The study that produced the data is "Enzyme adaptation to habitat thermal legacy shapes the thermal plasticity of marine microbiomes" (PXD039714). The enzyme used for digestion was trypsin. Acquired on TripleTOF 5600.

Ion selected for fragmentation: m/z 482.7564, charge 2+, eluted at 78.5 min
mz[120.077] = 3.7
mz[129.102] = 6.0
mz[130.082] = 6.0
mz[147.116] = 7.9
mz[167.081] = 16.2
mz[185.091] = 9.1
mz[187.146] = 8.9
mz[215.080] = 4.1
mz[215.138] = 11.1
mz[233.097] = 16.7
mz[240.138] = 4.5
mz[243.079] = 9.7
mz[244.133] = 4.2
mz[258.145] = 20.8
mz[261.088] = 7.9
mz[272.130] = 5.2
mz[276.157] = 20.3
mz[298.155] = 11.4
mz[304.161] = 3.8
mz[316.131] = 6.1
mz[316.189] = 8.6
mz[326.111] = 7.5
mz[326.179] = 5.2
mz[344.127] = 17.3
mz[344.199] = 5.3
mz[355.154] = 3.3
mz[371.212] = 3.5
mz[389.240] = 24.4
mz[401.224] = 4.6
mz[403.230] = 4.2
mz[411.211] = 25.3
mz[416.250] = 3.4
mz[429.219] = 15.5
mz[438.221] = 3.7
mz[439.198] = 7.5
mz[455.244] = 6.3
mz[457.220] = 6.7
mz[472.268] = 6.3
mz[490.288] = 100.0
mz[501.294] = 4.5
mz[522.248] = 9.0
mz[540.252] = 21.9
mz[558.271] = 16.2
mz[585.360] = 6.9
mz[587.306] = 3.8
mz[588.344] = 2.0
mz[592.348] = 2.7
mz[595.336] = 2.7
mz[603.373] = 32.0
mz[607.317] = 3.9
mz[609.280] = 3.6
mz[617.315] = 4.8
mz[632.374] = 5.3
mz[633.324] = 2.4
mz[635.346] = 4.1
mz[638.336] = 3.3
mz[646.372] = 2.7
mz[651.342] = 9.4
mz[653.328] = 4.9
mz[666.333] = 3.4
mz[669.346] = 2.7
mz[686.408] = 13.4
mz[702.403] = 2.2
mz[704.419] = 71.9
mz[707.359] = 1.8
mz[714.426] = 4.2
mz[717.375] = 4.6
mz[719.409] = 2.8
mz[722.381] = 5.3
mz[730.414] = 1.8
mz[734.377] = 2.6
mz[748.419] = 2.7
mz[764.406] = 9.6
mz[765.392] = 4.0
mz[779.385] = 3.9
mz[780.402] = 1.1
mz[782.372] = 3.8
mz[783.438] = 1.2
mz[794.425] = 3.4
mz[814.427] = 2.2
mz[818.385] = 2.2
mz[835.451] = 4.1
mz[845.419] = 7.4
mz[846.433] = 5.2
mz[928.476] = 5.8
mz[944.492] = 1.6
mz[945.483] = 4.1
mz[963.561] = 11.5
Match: EMTLTLEK
Match probability: 0.70
Not ruled out: EMTITLEK, probability 0.30
Annotated peaks (first sequence):
  276.157 y2
  389.240 y3
  490.288 y4
  603.373 y5
  704.419 y6
  835.451 y7
  261.088 b2
  818.385 b7
  129.102 y1-18
  258.145 y2-18
  472.268 y4-18
  585.360 y5-18
  686.408 y6-18
  344.199 y6-17(2+)
  243.079 b2-18
  344.127 b3-18
  457.220 b4-18
  233.097 a2
  187.146 internal TL-28
  215.138 internal TL
  316.189 internal TLT